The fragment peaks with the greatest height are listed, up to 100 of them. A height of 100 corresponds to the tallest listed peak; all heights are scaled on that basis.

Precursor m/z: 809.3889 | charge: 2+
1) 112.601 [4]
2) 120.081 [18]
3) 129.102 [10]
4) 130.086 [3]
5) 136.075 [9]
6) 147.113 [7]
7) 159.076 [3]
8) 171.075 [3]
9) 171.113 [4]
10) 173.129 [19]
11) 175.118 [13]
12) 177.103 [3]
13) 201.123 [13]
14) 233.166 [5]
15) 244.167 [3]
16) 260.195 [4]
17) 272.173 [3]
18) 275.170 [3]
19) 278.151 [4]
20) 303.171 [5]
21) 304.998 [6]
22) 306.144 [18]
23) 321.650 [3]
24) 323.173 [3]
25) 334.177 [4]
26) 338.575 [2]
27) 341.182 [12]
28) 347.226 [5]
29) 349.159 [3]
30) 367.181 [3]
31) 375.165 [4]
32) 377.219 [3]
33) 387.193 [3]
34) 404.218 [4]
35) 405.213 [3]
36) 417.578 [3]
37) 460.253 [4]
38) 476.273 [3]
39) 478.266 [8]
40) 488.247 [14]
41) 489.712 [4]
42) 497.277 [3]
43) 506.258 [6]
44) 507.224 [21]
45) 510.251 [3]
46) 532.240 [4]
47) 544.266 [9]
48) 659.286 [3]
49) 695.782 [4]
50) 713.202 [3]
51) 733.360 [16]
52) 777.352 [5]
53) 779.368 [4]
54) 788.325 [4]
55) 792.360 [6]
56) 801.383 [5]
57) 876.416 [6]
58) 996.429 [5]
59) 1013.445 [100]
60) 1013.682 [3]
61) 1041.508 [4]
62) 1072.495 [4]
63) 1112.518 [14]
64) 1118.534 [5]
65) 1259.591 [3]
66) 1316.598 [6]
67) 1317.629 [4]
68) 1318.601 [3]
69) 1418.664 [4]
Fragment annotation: y1 +R (175.118); y4 +TMH (544.266); y5 +D (659.286); y6 +E (788.325); y8 +PQ (1013.445); y8 2+ (507.224); y9 +V (1112.518); y10 +F (1259.591); y11 +G (1316.598); b2 +SI (201.123); b5 +TGF (506.258); y8-NH3 (996.429); b4-H2O (341.182); b5-H2O (488.247); a2 (173.129); a5 (478.266); internal-TG (159.076); internal-TGF (306.144); internal-TGFV (405.213); imm(F) (120.081)
Interpretation: SITGFVPQEDTMHR (99%)
Elemental formula: C69H108N20O23S
Monoisotopic mass: 1616.7617 Da
Share of listed intensity explained: 58%
Backbone bonds with an ion: 9 of 13
Order not fixed by the main ion series: S1-I2, P7-Q8, T11-H13

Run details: Proteins were subjected to digestion with trypsin. Mass spectrometer: Q Exactive HF-X. Fragmentation method: HCD.